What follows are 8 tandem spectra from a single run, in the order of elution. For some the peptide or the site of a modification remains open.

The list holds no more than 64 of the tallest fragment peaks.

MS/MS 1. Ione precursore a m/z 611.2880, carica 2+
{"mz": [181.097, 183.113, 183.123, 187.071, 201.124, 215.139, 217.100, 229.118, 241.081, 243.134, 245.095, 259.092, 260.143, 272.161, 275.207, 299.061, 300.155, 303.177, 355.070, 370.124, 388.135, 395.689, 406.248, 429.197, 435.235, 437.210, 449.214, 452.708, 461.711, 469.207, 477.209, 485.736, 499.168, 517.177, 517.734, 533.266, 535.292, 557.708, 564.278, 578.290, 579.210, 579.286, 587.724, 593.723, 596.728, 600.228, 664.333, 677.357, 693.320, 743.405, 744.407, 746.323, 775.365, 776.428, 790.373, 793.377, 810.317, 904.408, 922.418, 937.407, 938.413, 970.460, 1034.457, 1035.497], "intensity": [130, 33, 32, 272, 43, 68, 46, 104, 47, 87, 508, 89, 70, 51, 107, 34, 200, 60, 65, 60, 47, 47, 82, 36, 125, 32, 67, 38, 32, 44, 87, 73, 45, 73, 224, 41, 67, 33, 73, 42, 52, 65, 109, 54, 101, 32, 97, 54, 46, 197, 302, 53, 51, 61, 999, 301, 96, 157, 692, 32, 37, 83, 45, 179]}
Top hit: none found
Some peaks fit a peptide that may have been co-isolated: GEPM(+15.99)PEEPYR, charge 2, m/z 610.77; its peaks: b2 187.071, y3 435.235, y4 564.278, y5 693.320, y6 790.373, y7 937.407, y8 1034.457

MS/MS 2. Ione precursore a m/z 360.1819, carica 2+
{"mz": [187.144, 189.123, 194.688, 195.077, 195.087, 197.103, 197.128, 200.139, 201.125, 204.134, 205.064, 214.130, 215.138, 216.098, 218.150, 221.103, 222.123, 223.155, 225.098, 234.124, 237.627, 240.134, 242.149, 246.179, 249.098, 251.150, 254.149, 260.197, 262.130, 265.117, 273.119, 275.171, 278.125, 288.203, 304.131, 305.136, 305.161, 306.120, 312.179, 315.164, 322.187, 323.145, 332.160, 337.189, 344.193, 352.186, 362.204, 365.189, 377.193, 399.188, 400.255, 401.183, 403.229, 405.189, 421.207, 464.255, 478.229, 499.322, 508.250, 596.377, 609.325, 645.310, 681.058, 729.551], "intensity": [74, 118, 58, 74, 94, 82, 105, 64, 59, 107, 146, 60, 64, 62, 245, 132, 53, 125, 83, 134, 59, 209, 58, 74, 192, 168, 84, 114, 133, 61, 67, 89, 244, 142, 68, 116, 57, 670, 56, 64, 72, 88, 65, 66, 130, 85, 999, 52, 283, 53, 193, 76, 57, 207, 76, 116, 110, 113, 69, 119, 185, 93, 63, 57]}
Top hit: unassigned

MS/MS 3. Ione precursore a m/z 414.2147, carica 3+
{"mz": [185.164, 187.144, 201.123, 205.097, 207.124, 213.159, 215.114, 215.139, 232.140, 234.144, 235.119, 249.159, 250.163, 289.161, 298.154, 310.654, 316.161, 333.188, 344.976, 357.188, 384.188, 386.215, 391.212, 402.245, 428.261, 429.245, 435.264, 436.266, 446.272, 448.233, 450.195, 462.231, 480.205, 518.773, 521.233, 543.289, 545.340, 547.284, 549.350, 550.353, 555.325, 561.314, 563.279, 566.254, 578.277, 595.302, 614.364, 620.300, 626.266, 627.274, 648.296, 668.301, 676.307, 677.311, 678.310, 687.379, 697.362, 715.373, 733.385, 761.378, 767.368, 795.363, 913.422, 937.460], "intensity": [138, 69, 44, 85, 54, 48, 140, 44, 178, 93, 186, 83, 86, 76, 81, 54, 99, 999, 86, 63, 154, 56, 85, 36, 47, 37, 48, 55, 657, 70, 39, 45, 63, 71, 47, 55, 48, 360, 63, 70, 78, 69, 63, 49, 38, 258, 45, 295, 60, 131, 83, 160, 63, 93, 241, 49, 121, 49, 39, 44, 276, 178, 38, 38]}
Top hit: not identified

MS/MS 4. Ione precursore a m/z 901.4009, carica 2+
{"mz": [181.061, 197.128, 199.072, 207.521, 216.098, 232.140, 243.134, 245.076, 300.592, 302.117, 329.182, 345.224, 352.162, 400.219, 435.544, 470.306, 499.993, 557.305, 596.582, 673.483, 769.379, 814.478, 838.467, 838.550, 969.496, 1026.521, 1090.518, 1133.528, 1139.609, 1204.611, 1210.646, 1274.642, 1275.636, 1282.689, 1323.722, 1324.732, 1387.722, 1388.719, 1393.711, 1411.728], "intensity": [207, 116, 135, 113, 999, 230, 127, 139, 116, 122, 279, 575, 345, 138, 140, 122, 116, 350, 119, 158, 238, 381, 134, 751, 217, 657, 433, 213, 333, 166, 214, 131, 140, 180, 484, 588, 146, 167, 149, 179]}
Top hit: not identified
Some peaks fit a peptide that may have been co-isolated: SQIEAALGTVM(+15.99)EPDLGR, charge 2, m/z 901.95; its peaks: b2 216.098, y2 232.140, b3 329.182, y3 345.224, y5 557.305, y10 1090.518, y12 1274.642

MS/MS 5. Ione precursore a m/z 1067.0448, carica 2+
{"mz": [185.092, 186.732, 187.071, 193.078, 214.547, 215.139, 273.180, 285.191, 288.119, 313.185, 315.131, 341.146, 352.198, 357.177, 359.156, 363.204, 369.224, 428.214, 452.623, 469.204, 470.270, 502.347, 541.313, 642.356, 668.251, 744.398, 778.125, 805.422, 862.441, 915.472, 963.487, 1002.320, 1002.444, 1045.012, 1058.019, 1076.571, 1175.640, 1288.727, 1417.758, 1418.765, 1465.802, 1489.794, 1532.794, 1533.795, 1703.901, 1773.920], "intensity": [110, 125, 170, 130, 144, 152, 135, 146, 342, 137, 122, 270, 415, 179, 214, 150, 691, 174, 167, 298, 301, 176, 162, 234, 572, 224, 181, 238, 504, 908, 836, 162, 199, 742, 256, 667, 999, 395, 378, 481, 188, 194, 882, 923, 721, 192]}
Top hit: no peptide assigned
Some peaks fit a peptide that may have been co-isolated: TADAAGIDEIVITGYTATPPR, charge 2, m/z 1066.55; its peaks: b3 288.119, b4 359.156, y3 369.224, y4 470.270, y5 541.313, y6 642.356, y7 805.422, y8 862.441, y9 963.487, y10 1076.571, y11 1175.640, y12 1288.727, y14 1532.794

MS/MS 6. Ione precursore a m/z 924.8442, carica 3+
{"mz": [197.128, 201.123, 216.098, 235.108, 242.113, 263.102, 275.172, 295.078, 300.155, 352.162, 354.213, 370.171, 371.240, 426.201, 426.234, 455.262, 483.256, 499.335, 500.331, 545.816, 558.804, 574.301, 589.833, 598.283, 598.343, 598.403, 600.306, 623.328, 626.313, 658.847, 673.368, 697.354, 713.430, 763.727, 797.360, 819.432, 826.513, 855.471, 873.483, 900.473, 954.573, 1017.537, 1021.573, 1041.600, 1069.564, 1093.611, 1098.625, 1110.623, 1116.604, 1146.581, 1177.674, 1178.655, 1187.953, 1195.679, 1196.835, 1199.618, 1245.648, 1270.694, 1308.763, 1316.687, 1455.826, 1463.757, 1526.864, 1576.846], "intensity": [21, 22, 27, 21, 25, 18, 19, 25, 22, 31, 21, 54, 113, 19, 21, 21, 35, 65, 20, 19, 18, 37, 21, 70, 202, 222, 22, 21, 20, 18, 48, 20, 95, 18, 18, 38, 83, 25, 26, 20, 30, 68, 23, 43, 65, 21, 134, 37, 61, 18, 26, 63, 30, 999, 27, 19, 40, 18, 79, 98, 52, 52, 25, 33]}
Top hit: unknown

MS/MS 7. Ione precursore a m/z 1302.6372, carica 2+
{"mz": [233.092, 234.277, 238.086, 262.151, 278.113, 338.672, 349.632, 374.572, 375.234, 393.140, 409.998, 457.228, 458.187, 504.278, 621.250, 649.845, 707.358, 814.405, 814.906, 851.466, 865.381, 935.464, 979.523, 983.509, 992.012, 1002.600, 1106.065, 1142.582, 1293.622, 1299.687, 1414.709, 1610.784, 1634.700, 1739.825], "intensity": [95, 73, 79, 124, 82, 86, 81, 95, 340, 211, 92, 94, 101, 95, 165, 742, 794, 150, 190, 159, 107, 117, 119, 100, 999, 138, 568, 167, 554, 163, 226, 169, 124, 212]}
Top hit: none found

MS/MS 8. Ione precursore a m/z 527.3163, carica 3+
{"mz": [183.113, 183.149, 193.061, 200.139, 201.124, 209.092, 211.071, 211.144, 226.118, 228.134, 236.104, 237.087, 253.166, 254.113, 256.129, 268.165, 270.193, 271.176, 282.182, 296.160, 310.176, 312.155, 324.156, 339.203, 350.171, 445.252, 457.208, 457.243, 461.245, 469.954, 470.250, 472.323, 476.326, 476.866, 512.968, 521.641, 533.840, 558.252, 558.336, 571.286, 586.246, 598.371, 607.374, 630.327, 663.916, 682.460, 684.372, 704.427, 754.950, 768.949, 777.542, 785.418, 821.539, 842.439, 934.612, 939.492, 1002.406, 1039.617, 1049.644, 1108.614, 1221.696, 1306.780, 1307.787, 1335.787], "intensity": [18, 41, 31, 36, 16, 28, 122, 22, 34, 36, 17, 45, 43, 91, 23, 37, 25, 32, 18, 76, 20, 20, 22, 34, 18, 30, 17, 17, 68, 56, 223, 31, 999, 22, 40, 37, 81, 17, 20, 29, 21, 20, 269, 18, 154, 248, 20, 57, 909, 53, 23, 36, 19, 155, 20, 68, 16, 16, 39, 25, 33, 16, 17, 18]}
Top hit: not identified

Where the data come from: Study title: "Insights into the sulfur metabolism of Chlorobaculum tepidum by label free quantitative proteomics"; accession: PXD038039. organism=Chlorobaculum tepidum TLS. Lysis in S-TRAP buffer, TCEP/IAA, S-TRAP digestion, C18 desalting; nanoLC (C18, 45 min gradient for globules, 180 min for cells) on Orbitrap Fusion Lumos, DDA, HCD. The proteins underwent trypsin digestion. The spectra were recorded with HCD fragmentation.